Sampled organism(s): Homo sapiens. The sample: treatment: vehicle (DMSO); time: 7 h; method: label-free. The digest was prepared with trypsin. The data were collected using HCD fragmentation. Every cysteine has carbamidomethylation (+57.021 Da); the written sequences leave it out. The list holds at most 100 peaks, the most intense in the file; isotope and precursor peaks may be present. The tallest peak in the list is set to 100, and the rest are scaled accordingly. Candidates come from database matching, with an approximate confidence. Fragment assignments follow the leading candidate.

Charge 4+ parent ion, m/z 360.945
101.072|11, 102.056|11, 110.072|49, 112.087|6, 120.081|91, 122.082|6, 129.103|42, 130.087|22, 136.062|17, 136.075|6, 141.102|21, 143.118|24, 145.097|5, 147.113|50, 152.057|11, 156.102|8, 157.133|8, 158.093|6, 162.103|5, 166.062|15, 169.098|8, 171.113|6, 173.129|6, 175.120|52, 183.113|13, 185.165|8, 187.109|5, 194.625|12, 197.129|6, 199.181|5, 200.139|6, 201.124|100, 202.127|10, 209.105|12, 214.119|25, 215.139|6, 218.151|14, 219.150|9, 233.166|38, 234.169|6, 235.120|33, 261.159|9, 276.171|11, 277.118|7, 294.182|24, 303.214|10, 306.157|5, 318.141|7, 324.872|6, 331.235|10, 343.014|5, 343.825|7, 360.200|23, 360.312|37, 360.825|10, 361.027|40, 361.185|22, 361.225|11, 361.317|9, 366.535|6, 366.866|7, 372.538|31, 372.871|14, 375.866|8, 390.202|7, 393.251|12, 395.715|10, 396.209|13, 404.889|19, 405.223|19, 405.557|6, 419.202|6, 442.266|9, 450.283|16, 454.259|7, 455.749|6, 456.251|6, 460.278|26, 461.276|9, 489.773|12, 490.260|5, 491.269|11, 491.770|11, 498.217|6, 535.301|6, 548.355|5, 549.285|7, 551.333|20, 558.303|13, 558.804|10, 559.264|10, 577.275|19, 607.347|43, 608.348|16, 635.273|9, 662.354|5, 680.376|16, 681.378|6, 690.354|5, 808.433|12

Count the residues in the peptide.
12 amino acid residues.

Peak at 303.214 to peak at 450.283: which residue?
Observed 147.069, residue mass 147.068, matched to phenylalanine (F).

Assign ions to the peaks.
| m/z | ion |
|---|---|
| 101.072 | Imm-Q |
| 102.056 | Imm-E |
| 110.072 | Imm-H |
| 112.087 | Imm-R-NH3 |
| 120.081 | Imm-F |
| 158.093 | y_1-NH3 |
| 175.120 | y_1 |
| 201.124 | a_2 |
| 202.127 | a_2+i |
| 276.171 | y_4^2 |
| 303.214 | y_2 |
| 306.157 | int PHA |
| 372.538 | y_9^3 |
| 372.871 | y_9^3+i |
| 395.715 | y_6-H2O^2 |
| 396.209 | y_6-NH3^2 |
| 404.889 | y_10^3 |
| 405.223 | int PHAV |
| 450.283 | y_3 |
| 454.259 | y_7^2 |
| 489.773 | y_8^2 |
| 551.333 | y_4 |
| 558.303 | y_9^2 |
| 558.804 | y_9^2+i |
| 662.354 | y_5-H2O |
| 680.376 | y_5 |
| 681.378 | y_5+i |
| 808.433 | y_6 |

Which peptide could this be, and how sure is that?
- DLPHAVQETFKR 0.99
Likely co-fragmented peptide: FRDASLVFK, charge 3, m/z 361.54; its peaks: y_1 147.113, y_2 294.182, y_3 393.251, b_3 419.202, b_5 577.275, b_6 690.354